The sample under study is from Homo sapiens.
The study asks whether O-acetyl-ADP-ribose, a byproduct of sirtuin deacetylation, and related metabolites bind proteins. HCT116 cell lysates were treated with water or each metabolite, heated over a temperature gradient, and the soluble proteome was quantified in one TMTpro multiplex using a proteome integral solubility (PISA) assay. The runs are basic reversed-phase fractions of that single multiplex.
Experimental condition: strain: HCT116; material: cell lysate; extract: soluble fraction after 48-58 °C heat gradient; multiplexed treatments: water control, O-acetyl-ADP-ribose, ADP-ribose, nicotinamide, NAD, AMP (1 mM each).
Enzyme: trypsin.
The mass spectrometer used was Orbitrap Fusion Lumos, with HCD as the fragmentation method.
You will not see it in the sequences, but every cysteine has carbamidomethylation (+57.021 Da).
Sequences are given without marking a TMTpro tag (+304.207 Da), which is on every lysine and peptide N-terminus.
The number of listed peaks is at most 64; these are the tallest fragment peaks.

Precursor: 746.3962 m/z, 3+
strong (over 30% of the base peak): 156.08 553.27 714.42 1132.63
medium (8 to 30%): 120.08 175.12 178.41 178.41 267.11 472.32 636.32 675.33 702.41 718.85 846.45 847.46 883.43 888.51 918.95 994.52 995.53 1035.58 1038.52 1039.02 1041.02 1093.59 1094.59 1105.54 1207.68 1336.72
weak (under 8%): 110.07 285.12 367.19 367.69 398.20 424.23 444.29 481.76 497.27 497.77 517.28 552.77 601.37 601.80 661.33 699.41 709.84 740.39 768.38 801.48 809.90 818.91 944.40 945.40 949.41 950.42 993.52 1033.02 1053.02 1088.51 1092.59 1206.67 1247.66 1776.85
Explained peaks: imm(F) 120.08, y1 175.12, y4 472.32, b7^2 553.27, y5 601.37, b8^2 601.80, b9^2 675.33, b4-NH3 699.41, y6 702.41, b10-H2O^2 709.84, b10^2 718.85, parent-H2O^3 740.39, b11^2 768.38, y7 801.48, b12-H2O^2 809.90, b12^2 818.91, b13^2 883.43, y8 888.51, b14^2 918.95, y9 1035.58, b7-NH3 1088.51, b7 1105.54, y10 1132.63, y11 1247.66, y16 1776.85
Sequence: RPSANCDPFSVTEALIR (confidence 99%)
Chemical formula: C90[13C]7H158N26[15N]2O30S
Error: +3.3 ppm
Explained intensity: 46%
Backbone bonds with an ion: 11 of 16
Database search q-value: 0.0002
From protein: Glutamine synthetase (GLUL, P15104)
Protein positions: 341-357
Neutral mass: 2236.167 Da